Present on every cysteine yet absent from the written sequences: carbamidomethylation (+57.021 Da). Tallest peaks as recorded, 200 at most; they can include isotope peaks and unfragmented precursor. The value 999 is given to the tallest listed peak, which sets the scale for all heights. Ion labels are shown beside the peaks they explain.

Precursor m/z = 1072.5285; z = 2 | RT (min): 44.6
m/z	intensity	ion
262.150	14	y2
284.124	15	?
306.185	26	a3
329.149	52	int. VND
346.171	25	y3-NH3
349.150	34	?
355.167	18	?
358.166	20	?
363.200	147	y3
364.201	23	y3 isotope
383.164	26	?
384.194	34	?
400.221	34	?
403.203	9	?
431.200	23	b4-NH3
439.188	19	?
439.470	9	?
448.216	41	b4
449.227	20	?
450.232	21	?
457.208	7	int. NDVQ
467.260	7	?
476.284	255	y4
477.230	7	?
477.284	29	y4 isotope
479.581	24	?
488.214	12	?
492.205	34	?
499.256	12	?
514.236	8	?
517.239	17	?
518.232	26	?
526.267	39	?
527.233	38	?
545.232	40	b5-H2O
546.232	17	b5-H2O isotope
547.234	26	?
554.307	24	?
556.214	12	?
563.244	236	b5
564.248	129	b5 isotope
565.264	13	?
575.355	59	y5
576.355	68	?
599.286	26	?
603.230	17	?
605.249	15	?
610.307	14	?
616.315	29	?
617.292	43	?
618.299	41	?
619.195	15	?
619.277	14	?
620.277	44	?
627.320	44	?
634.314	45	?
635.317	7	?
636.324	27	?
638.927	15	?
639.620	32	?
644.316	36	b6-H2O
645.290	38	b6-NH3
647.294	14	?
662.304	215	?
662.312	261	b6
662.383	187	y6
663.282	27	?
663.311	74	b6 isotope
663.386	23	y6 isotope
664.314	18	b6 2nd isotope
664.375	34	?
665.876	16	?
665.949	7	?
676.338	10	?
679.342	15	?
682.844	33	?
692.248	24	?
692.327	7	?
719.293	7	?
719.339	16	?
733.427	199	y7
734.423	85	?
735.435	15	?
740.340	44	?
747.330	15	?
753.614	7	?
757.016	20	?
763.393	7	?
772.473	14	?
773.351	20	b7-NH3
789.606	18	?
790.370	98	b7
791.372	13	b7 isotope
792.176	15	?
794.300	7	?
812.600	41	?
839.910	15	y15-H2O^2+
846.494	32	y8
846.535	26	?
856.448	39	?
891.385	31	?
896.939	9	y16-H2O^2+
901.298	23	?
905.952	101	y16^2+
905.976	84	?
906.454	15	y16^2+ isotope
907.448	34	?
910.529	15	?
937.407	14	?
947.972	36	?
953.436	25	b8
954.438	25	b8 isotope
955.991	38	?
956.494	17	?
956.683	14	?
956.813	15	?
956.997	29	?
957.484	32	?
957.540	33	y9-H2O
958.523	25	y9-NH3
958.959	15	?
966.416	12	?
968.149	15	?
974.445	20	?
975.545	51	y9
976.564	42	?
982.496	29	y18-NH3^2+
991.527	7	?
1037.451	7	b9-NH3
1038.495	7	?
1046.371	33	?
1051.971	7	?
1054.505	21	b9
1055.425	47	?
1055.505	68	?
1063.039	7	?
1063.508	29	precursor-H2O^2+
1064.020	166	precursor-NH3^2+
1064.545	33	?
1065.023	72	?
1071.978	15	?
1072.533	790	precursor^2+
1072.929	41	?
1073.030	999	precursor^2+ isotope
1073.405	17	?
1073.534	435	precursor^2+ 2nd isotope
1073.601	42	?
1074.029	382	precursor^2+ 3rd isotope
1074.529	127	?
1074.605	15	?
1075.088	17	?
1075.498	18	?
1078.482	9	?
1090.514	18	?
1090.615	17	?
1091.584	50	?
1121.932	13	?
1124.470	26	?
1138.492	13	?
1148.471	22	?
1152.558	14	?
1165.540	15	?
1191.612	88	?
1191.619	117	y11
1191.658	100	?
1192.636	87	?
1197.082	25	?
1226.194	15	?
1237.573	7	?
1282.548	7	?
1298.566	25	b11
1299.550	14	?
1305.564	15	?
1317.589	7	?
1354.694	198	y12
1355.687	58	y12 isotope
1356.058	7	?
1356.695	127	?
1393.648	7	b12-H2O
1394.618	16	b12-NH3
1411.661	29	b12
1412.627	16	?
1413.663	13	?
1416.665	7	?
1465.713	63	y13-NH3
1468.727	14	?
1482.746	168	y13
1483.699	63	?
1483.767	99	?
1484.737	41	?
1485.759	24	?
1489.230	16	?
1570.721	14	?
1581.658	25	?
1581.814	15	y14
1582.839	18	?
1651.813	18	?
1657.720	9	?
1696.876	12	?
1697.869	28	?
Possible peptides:
* YAVNDVQYTDEIASVLTSR, confident, 99%
Precursor error: -0.4 ppm
Explained intensity: 60%
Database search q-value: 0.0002
Measured neutral mass: 2143.042 Da

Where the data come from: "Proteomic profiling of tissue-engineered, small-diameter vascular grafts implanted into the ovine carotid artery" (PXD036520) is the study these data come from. Material from Ovis aries was analysed. Protein digestion was performed with trypsin. The spectra were recorded on timsTOF Pro.